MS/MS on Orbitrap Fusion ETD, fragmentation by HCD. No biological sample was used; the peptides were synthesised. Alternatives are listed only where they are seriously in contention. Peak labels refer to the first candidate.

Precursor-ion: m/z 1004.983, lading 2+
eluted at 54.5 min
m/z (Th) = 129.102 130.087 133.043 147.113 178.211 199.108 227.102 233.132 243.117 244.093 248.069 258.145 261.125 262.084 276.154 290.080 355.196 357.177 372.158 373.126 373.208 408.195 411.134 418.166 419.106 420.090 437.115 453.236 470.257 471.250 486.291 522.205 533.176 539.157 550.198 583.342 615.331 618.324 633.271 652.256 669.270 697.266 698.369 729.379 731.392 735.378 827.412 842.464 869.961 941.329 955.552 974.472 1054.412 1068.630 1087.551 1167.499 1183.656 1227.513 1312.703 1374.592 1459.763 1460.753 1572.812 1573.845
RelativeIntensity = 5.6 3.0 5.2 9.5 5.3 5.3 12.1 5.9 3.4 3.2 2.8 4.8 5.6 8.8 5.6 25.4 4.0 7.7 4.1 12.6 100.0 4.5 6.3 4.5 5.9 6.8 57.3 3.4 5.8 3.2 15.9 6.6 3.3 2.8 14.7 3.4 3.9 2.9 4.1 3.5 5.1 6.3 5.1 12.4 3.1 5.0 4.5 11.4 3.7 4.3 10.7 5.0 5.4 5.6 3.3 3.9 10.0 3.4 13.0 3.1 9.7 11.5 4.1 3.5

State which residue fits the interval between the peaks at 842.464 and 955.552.
The residue mass of leucine or isoleucine (L/I) is 113.084, which matches the gap of 113.088.

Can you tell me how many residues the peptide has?
16 residues in total.

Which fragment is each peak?
y1+ +K = 147.113, y2+ +E = 276.154, y3+ +P = 373.208, y4+ +I = 486.291, y5+ +E = 615.331, y6+ +N = 729.379, y7+ +L = 842.464, y8+ +L = 955.552, y9+ +L = 1068.630, y10+ +D = 1183.656, y11+ +E = 1312.703, y12+ +F = 1459.763, b2+ +C[+57.0215]E = 290.080, b3+ +M[+15.9949] = 437.115, b4+ +L = 550.198, b5+ +F = 697.266, b7+ +ED = 941.329, b8+ +L = 1054.412, b9+ +L = 1167.499, y1-H2O+ = 129.102, y1-NH3+ = 130.087, y2-H2O+ = 258.145, y3-H2O+ = 355.196, b3-H2O+ = 419.106, b5-CH4SO+ = 633.271, a1+ = 133.043, a2+ = 262.084, a4+ = 522.205, a5+ = 669.270, int(PE-CO) = 199.108, int(PE) = 227.102, int(M[+15.9949]L-CO) = 233.132, int(NE) = 244.093, int(M[+15.9949]L) = 261.125, int(LNE) = 357.177, int(M[+15.9949]LF) = 408.195, int(LLNE) = 470.257, int(EDLL) = 471.250, y12+ M+1 = 1460.753

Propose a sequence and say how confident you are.
C[+57.0215]EM[+15.9949]LFEDLLLNEIPEK - 0.99

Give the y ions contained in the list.
y1, y2, y3, y4, y5, y6, y7, y8, y9, y10, y11 and y12.

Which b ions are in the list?
b2, b3, b4, b5, b7, b8 and b9.

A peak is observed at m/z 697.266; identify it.
Identity of m/z 697.266: b5+ - the first 5 residues (CEMLF), charge 1+.